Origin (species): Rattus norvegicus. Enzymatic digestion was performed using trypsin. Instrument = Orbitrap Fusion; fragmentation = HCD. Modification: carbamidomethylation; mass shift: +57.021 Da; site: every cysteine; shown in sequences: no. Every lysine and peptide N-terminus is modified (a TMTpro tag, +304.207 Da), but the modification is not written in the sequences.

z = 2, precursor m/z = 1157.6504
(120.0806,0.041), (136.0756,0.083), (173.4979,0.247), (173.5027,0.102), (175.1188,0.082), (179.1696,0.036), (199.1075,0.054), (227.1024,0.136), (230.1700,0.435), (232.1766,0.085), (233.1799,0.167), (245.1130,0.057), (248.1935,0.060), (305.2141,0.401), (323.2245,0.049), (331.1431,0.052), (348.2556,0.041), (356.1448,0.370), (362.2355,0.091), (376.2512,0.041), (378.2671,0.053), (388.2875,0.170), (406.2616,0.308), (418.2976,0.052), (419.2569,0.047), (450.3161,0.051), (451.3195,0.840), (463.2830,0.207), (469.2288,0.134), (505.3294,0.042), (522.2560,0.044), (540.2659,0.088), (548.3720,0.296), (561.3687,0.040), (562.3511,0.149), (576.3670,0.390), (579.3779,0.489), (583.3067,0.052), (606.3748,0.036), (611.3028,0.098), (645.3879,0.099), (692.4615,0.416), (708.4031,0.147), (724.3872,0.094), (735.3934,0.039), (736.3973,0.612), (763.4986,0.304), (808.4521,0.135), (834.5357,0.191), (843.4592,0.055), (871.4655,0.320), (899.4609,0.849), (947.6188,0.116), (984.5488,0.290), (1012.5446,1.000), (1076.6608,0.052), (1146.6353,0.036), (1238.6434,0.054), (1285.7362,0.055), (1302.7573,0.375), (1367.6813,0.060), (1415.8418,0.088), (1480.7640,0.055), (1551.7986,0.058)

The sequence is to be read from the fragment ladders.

Precursor m/z 1157.6504 at 2+ works out to 2313.286 Da neutral mass.

y series | from C-terminus | start H2O + H+ (19.018):
y1 451.3195: +432.3017 = K(+304.21)
y2 579.3779: +128.0584 = Q
y3 692.4615: +113.0836 = L/I
y4 763.4986: +71.0371 = A
y5 834.5357: +71.0371 = A
y6 947.6188: +113.0831 = L/I
y7 1076.6608: +129.0420 = E
y9 1302.7573: +226.0965 = possibly E + P (order not shown)
y10 1415.8418: +113.0845 = L/I
Difference between MH+ and the last y ion: 898.45 = a stretch of undetermined residues

b ladder from the N-terminus, baseline proton = 1.007:
b1 406.2616: +405.2543 = T with the terminal +304.21
b2 463.2830: +57.0214 = G
b3 576.3670: +113.0840 = L/I
b4 736.3973: +160.0303 = C(+57.02)
b5 899.4609: +163.0636 = Y
b6 1012.5446: +113.0837 = L/I
b8 1238.6434: +226.0988 = possibly E + P (order not shown)
b9 1367.6813: +129.0379 = E
b10 1480.7640: +113.0827 = L/I
b11 1551.7986: +71.0346 = A

Together the steps give TGLCYL[226.0988 Da]ELAALQK, with each open stretch written as its mass. I and L are not distinguished.

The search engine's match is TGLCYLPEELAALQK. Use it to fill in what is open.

226.0988: PE, 226.095 by calculation
Total: 2313.290 Da calculated, 2313.286 Da from the precursor.

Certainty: 99%
Annotated peaks:
- imm Y, 136.0756
- internal PE-28, 199.1075
- internal PE, 227.1024
- whole tag, 305.2141
- internal GLC, 331.1431
- internal PEE, 356.1448
- a1, 378.2671
- b1, 406.2616
- y1, 451.3195
- b2, 463.2830
- internal LPEE, 469.2288
- internal PEELA, 540.2659
- a3, 548.3720
- y2-18, 561.3687
- y2-17, 562.3511
- b3, 576.3670
- y2, 579.3779
- internal PEELAA, 611.3028
- y3, 692.4615
- a4, 708.4031
- b4, 736.3973
- y4, 763.4986
- y5, 834.5357
- a5, 871.4655
- b5, 899.4609
- y6, 947.6188
- a6, 984.5488
- b6, 1012.5446
- y7, 1076.6608
- b8, 1238.6434
- y9-17, 1285.7362
- y9, 1302.7573
- b9, 1367.6813
- y10, 1415.8418
- b10, 1480.7640
- b11, 1551.7986